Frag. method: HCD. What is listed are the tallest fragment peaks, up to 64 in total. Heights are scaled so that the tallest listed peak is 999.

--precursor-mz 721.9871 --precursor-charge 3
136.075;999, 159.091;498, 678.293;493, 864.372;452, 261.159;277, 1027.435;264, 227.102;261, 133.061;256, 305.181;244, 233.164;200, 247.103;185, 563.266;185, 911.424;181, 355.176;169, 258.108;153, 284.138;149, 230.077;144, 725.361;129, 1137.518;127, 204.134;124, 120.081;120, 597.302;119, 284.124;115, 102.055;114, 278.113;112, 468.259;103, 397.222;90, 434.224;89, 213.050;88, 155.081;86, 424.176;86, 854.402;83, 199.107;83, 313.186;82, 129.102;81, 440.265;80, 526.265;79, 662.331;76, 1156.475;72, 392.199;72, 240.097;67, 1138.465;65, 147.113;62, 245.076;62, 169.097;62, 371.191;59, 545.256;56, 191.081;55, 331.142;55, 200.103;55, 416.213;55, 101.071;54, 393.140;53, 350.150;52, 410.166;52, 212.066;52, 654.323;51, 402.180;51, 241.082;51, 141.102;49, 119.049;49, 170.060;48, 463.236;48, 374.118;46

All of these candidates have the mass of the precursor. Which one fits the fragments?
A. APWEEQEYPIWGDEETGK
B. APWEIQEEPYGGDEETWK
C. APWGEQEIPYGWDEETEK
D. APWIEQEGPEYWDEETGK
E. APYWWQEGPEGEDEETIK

Select D (APWIEQEGPEYWDEETGK). b and y ions that find a matching peak: 8 for A, 7 for B, 5 for C, 17 for D and 2 for E.

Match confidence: 0.99
What each peak is: 147.113 [y1], 204.134 [y2], 305.181 [y3], 434.224 [y4], 563.266 [y5], 678.293 [y6], 864.372 [y7], 1027.435 [y8], 1156.475 [y9], 169.097 [b2], 355.176 [b3], 468.259 [b4], 597.302 [b5], 725.361 [b6], 854.402 [b7], 911.424 [b8], 1137.518 [b10], 129.102 [y1-H2O], 416.213 [y4-H2O], 545.256 [y5-H2O], 424.176 [y7-NH3++], 1138.465 [y9-H2O], 141.102 [a2], 440.265 [a4], 155.081 [int. GP], 199.107 [int. PE-CO], 227.102 [int. PE], 240.097 [int. EQ-H2O], 245.076 [int. DE], 258.108 [int. EQ], 284.124 [int. EGP], 284.138 [int. PW], 350.150 [int. YW], 371.191 [int. IEQ], 374.118 [int. DEE], 397.222 [int. PWI], 526.265 [int. PWIE], 654.323 [int. PWIEQ], 101.071 [immonium Q], 102.055 [immonium E], 136.075 [immonium Y], 159.091 [immonium W]